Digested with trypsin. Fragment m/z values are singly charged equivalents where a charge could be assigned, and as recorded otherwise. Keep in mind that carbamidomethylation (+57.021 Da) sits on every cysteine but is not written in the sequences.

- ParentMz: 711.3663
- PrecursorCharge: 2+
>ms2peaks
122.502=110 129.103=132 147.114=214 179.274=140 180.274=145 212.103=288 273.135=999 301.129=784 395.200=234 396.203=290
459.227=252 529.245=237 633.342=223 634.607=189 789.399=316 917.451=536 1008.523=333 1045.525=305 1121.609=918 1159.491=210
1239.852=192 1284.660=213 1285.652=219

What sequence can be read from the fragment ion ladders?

The precursor at m/z 711.3663 with charge 2+ has a neutral mass of 1420.718 Da.

The y ions, taken from the C-terminus, build up from water plus a proton (19.018):
y1 147.114: +128.096 = K
y 633.342: +486.228 = unidentified residues
y 1008.523: +375.181 = unidentified residues
y 1121.609: +113.086 = L/I
y 1284.660: +163.051 = Y
Whole peptide (MH+) minus the last y ion: 137.07 = H

b-ion series, N-terminus onward, starting at 1.007 (a proton):
b2 301.129: +300.122 = a gap consistent with H + Y, or N + W
b4 529.245: +228.116 = a gap consistent with D + L/I, or E + V
b6 789.399: +260.154 = a gap consistent with F + L/I
b7 917.451: +128.052 = Q
b8 1045.525: +128.074 = Q
Step from the final b ion to the whole peptide (MH+ - H2O): 358.19 = unidentified residues

b 529.245 plus y 1008.523 differs from the neutral mass plus two protons by 115.04 = D
b 1045.525 plus y 147.114 differs from the neutral mass plus two protons by 230.09 = a gap consistent with E + T, or M + V

Reading, N- to C-terminus: HYLD<gap 260.154>QQ<gap 230.09>K (unresolved stretches are given as masses). I and L are not distinguished.

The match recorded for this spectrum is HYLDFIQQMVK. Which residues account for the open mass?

Gap 260.154 -> FI (260.152)
Gap 230.09 -> MV (230.109)
Its calculated mass is 1420.717 Da, and the precursor gives 1420.718.

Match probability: 0.99
Peak annotations: y1 +K (147.114) | y5 (633.342) | y8 +DFI (1008.523) | y9 +L (1121.609) | y10 +Y (1284.660) | b2 +HY (301.129) | b4 +LD (529.245) | b6 +FI (789.399) | b6++ (395.200) | b7 +Q (917.451) | b7++ (459.227) | b8 +Q (1045.525) | y1-H2O (129.103) | b3-H2O (396.203) | a2 (273.135)